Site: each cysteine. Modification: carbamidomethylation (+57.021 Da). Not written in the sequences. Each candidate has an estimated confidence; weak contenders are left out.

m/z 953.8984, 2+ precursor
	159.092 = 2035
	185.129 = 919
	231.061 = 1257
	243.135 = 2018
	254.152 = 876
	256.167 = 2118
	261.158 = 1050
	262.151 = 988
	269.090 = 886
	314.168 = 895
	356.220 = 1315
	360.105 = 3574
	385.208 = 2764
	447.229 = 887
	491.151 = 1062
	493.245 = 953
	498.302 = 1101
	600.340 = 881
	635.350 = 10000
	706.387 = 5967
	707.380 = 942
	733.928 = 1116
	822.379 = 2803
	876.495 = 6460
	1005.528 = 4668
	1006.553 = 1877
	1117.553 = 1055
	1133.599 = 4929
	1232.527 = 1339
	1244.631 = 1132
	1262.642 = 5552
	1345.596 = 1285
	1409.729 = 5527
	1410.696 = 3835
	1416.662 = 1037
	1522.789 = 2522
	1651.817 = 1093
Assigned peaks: y2 +NK = 261.158; y10 = 1232.527; y11 +L = 1345.596; y12 +A = 1416.662; b2 +DD = 231.061; b3 +E = 360.105; b4 +M = 491.151
Interpretation: DDEMALDDFNFFDANK [90%]
Modified residues: none; Molecular formula: C83H115N19O31S; Theoretical neutral mass: 1905.7727 Da; Explained intensity: 12%; Cleavages seen: 6 of 15; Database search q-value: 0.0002; Precursor neutral mass: 1905.782 Da
Looks chimeric with: AALELFEQEGLAPYLSR, charge 2, m/z 954.00; its peaks: b3 = 256.167; y2 = 262.151; b4 = 385.208; y5 = 635.350; y6 = 706.387; y8 = 876.495; y10 = 1133.599; y11 = 1262.642; y13 = 1522.789

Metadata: Sample details: organism: Plasmodium falciparum; strain: NF54; extract: streptavidin pull-down of biotinylated proteins; method: nanoLC-MS/MS Orbitrap Exploris 480 DDA positive mode. Proteolysis: trypsin. Fragmentation = HCD.